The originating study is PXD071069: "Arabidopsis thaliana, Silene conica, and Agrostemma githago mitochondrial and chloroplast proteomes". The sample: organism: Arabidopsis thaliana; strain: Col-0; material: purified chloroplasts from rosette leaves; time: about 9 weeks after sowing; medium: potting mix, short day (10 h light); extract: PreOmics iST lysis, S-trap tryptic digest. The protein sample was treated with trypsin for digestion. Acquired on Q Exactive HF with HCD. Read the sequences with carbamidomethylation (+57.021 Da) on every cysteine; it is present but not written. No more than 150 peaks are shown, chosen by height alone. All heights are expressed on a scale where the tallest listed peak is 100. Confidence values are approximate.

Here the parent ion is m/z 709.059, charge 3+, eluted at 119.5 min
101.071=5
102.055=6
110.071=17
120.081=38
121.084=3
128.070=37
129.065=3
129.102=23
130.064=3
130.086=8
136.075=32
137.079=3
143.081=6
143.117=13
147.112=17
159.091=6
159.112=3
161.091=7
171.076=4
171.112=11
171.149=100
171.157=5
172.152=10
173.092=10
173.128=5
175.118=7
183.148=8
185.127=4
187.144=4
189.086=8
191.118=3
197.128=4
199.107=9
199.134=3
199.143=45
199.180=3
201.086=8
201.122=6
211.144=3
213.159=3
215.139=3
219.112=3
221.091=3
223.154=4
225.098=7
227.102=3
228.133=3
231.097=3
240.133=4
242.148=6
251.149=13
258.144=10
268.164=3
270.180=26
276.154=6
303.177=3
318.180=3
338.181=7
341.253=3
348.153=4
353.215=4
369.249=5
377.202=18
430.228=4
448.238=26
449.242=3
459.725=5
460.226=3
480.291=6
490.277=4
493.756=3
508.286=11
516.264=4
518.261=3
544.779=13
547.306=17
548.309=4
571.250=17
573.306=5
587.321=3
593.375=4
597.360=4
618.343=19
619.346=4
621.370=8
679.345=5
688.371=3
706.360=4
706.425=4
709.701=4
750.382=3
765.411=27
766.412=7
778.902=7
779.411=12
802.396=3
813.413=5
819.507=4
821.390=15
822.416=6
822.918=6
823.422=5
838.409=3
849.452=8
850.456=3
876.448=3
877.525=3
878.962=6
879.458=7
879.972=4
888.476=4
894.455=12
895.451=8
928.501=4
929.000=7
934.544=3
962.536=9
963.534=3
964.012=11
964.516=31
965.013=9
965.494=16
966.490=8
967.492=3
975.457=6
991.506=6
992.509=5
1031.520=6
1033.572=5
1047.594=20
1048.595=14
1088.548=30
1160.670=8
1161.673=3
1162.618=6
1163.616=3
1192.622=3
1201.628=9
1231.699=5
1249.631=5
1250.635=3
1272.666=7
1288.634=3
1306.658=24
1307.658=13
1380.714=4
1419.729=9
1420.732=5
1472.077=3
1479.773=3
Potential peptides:
* VVAVLSHLGGGGLAEFAVATEK, secure
Chemical formula: C96H157N25O29; Monoisotopic mass: 2124.1579 Da; Bond coverage: 19 of 21; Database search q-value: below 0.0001; Measured neutral mass: 2124.155 Da; Order not shown by the fragments: none
Marked peaks: 102.055 immonium E; 110.071 immonium H; 120.081 immonium F; 121.084 immonium F M+1; 129.102 y1-H2O; 130.086 y1-NH3; 143.117 internal VA-CO; 147.112 y1; 171.112 internal VA; 171.149 a2; 172.152 a2 M+1; 173.092 internal AT; 173.128 internal LS-CO; 185.127 internal LA; 191.118 internal FA-CO; 199.143 b2; 201.086 internal AE; 201.122 internal LS; 213.159 internal VL; 219.112 internal FA; 223.154 internal HL-CO; 225.098 internal SH; 228.133 internal LGG; 231.097 internal TE; 242.148 internal GLA; 251.149 internal HL; 258.144 y2-H2O; 270.180 b3; 276.154 y2; 318.180 internal FAV; 338.181 internal LSH; 341.253 a4; 348.153 internal AEF; 369.249 b4; 377.202 y3; 430.228 y4-H2O; 448.238 y4; 449.242 y4 M+1; 547.306 y5; 548.309 y5 M+1; 618.343 y6; 619.346 y6 M+1; 706.425 b7; 765.411 y7; 766.412 y7 M+1; 778.902 y16++; 779.411 y16++ M+1; 813.413 y17-H2O++; 819.507 b8; 822.416 y17++; 822.918 y17++ M+1; 823.422 y17++ M+2; 876.448 y8-H2O; 878.962 y18++; 879.458 y18++ M+1; 894.455 y8; 895.451 y8 M+1; 928.501 y19++; 929.000 y19++ M+1; 964.012 y20++; 965.494 y9; 966.490 y9 M+1; 967.492 y9 M+2; 1047.594 b12; 1048.595 b12 M+1; 1160.670 b13; 1161.673 b13 M+1; 1192.622 y12; 1231.699 b14; 1249.631 y13; 1250.635 y13 M+1; 1306.658 y14; 1307.658 y14 M+1; 1419.729 y15; 1420.732 y15 M+1